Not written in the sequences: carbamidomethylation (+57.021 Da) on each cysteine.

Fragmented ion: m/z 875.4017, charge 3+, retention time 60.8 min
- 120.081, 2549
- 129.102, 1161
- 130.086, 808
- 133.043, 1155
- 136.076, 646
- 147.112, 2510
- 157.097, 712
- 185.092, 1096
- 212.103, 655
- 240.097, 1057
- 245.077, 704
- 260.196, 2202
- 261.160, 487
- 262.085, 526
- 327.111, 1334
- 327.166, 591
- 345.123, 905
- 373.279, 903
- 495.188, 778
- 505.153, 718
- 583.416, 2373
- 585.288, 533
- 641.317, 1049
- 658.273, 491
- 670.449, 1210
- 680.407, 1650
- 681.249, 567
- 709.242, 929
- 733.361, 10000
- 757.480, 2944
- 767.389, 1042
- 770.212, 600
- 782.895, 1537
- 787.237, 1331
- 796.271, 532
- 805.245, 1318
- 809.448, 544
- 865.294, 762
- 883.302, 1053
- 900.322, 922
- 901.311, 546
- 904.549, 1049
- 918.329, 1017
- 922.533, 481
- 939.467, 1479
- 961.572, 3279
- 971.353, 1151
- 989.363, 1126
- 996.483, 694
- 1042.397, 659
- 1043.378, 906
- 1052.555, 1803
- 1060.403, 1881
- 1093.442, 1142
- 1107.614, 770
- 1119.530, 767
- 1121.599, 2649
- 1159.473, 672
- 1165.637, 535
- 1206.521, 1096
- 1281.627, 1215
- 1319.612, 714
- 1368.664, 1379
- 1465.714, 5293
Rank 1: ESDENDDLAAVPSCCGFSSPLLIK (almost certain)
PTMs: only the fixed ones
Molecular formula: C110H174N28O42S2
Precursor error: +1.9 ppm
Intensity explained: 74%
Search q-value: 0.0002
Peptide ends: one end was not made by the enzyme
Residues whose order the peaks leave open: E1-D7, P20-L21
Fragment annotation:
- 120.081, 2549 = imm. F
- 129.102, 1161 = y1-H2O
- 130.086, 808 = y1-NH3
- 133.043, 1155 = imm. C(cam)
- 136.076, 646 = unknown
- 147.112, 2510 = y1
- 157.097, 712 = internal-PS-CO
- 185.092, 1096 = internal-PS
- 212.103, 655 = unknown
- 240.097, 1057 = unknown
- 245.077, 704 = internal-DE
- 260.196, 2202 = y2
- 261.160, 487 = unknown
- 262.085, 526 = unknown
- 327.111, 1334 = internal-PSC-H2O
- 327.166, 591 = unknown
- 345.123, 905 = internal-PSC
- 373.279, 903 = y3
- 495.188, 778 = unknown
- 505.153, 718 = internal-PSCC
- 583.416, 2373 = y5
- 585.288, 533 = unknown
- 641.317, 1049 = y11²⁺
- 658.273, 491 = unknown
- 670.449, 1210 = y6
- 680.407, 1650 = unknown
- 681.249, 567 = unknown
- 709.242, 929 = internal-PSCCGF
- 733.361, 10000 = y13²⁺
- 757.480, 2944 = y7
- 767.389, 1042 = unknown
- 770.212, 600 = unknown
- 782.895, 1537 = y14²⁺
- 787.237, 1331 = b7-H2O
- 796.271, 532 = unknown
- 805.245, 1318 = b7
- 809.448, 544 = unknown
- 865.294, 762 = unknown
- 883.302, 1053 = unknown
- 900.322, 922 = b8-H2O
- 901.311, 546 = b8-NH3
- 904.549, 1049 = y8
- 918.329, 1017 = b8
- 922.533, 481 = unknown
- 939.467, 1479 = unknown
- 961.572, 3279 = y9
- 971.353, 1151 = b9-H2O
- 989.363, 1126 = b9
- 996.483, 694 = unknown
- 1042.397, 659 = b10-H2O
- 1043.378, 906 = b10-NH3
- 1052.555, 1803 = unknown
- 1060.403, 1881 = b10
- 1093.442, 1142 = unknown
- 1107.614, 770 = unknown
- 1119.530, 767 = unknown
- 1121.599, 2649 = y10
- 1159.473, 672 = b11
- 1165.637, 535 = unknown
- 1206.521, 1096 = unknown
- 1281.627, 1215 = y11
- 1319.612, 714 = unknown
- 1368.664, 1379 = y12
- 1465.714, 5293 = y13

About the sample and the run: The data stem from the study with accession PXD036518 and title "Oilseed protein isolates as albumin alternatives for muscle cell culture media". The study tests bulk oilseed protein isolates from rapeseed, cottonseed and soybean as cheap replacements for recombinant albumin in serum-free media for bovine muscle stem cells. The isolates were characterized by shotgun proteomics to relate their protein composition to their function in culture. Experimental condition: organism: Brassica napus; material: rapeseed protein isolate; extract: alkaline extraction, acid precipitation, soluble at pH 7.2, ultrafiltration 3 kDa. Enzyme used for proteolysis: trypsin. Fragmentation by HCD; spectra measured on Orbitrap Exploris 480.